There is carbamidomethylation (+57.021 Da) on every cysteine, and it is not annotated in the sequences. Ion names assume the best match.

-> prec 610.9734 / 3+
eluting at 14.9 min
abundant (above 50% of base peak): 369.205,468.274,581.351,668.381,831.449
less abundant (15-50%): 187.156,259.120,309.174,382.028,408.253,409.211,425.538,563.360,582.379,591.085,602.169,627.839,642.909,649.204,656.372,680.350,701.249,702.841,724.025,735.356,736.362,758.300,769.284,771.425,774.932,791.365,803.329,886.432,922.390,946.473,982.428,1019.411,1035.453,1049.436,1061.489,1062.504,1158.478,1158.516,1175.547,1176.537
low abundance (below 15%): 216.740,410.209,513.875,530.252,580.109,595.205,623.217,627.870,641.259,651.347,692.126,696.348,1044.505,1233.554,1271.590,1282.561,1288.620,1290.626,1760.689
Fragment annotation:
369.205  y3
468.274  y4
581.351  y5
651.347  y6-17
656.372  b6
668.381  y6
735.356  y13-18^2
831.449  y7
946.473  y8
1061.489  y9
1158.516  y10-17
1175.547  y10
1271.590  y11-17
1288.620  y11
Proposed peptide: TLEQALNDDYSLVGHR [0.99]
Molecular formula: C78H123N23O28
Error: +4.1 ppm
Matched intensity: 36%
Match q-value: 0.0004

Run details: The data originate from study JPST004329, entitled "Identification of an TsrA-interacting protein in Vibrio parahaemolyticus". The study asks how the small protein TsrA represses the type III secretion system 2 regulator VtrB in Vibrio parahaemolyticus. His-tagged TsrA on Ni-NTA beads was incubated with bacterial lysate, and a co-purifying band of about 17 kDa was cut from an SDS-PAGE gel and identified by LC-MS/MS. Recorded for this sample: organism: Vibrio parahaemolyticus; strain: RIMD2210633. The proteins had been digested by trypsin.